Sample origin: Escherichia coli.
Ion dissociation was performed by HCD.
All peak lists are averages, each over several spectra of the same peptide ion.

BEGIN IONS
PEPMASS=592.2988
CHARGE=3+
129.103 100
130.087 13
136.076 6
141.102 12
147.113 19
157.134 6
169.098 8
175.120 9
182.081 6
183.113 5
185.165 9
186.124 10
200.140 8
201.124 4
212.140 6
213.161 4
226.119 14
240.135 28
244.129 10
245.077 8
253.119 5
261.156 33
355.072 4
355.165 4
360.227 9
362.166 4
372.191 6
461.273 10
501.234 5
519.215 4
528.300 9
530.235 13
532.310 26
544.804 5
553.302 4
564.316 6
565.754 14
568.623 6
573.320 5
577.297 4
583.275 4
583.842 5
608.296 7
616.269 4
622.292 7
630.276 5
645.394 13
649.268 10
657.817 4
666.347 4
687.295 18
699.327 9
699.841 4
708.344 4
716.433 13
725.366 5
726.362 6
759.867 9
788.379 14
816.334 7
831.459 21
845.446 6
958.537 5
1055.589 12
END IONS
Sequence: [Carbamidomethyl]-AKDEADEKDAIATVNK
ID confidence: 55%
Other possibilities: AKD[Carbamidomethyl]EADEKDAIATVNK (prob. 30%)
Too few site-determining ions to place the modification firmly.
Taxon: Escherichia coli
Ions assigned for the leading candidate:
147.113: y1
261.156: y2
360.227: y3
461.273: y4
532.310: y5
645.394: y6
716.433: y7
831.459: y8
544.804: y10++
759.867: y14++
372.191: b3
501.234: b4
687.295: b6
816.334: b7
530.235: b9++
565.754: b10++
622.292: b11++
657.817: b12++
708.344: b13++
129.103: y1-H2O
130.087: y1-NH3
244.129: y2-NH3
240.135: b2-NH3
355.165: b3-NH3
699.327: b13-H2O++
183.113: int(TV-H2O)
201.124: int(TV)
245.077: int(DE)